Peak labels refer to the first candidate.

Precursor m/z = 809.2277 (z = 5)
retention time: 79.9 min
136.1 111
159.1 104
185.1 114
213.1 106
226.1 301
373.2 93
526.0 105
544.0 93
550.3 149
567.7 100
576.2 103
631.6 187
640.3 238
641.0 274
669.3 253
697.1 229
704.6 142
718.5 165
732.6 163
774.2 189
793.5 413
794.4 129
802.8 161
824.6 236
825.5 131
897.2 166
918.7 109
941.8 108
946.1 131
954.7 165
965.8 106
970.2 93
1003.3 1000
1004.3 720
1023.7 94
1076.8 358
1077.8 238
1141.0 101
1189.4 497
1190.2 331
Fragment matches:
897.2  y15²⁺
954.7  y16²⁺ +D
1003.3  y17²⁺ +P
1076.8  y18²⁺ +F
1141.0  y19²⁺ +Q
1189.4  y20²⁺ +P
793.5  y20³⁺
526.0  b10²⁺
640.3  b12²⁺ +TQ
697.1  b13²⁺ +I
732.6  b14²⁺ +A
946.1  b18²⁺
576.2  b6-H2O or b11²⁺
718.5  y12²⁺ or y18³⁺
Best match: GTLKGHNGWVTQIATTPQFPDMILSASRDKTIIMWK
Match confidence: 90%
Modifications: none
Molecular formula: C182H289N49O51S2
Calculated monoisotopic mass: 4041.0968 Da
Precursor mass error: +1.3 ppm
Share of listed intensity explained: 45%
Bond coverage: 10 of 35
Taxon: Mus musculus
Residues the ladder does not order: G1-V10, T11-Q12, M22-K36

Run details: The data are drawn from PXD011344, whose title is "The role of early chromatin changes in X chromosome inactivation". Species of origin: Mus musculus. Experimental condition: strain: TX1072 female embryonic stem cell line or derived clone; material: embryonic stem cell nuclear extract; extract: anti-FLAG immunoprecipitation, on-bead digest. Protein digestion was performed with trypsin. Fragmentation: HCD; instrument: Orbitrap Fusion. Fragments were measured at unit resolution, so match them within 0.5 m/z.